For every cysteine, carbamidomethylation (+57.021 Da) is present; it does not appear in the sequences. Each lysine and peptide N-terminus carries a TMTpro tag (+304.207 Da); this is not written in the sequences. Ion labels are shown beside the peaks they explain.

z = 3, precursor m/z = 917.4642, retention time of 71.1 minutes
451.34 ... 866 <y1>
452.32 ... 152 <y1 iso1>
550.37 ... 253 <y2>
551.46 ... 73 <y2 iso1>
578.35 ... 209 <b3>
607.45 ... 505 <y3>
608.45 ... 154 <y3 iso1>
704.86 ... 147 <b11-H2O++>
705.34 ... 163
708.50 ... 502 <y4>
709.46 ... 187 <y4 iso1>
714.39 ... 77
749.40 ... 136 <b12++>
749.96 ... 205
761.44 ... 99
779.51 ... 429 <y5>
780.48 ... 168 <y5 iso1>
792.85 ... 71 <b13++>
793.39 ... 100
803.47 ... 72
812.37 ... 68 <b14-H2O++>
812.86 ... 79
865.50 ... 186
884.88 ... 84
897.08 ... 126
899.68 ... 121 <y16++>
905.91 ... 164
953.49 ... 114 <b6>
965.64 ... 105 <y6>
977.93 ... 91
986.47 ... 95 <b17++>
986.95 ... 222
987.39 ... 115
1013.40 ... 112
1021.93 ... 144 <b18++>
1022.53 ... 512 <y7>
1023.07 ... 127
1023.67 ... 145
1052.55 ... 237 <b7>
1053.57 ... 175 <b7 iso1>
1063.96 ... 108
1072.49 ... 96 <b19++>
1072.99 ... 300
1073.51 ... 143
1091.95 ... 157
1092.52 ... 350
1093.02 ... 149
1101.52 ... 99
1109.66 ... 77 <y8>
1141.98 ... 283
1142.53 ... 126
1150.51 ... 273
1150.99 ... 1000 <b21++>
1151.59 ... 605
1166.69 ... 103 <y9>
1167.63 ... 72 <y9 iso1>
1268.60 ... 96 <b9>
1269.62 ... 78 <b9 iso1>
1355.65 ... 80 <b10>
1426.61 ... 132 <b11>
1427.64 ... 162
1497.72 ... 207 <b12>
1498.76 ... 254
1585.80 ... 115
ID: DGTPDYVTDSAASGSGWATGVK [firm]
Modified residues: only the fixed ones
Formula: C107[13C]14H186N26[15N]4O42
Monoisotopic mass: 2749.3692 Da
Bond coverage: 16 of 21
Protein: Alkaline phosphatase (KY5_4199c, A0A291QCJ4)
Residues: 100-121

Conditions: The sample was sourced from Streptomyces formicae. Sample conditions: material: whole-cell biomass; medium: SFM agar; time: 5 days growth. Protein digestion was performed with trypsin. Mass spectrometer: Orbitrap Eclipse. Fragmentation method: CID. Fragments were measured at unit resolution, so match them within 0.5 m/z.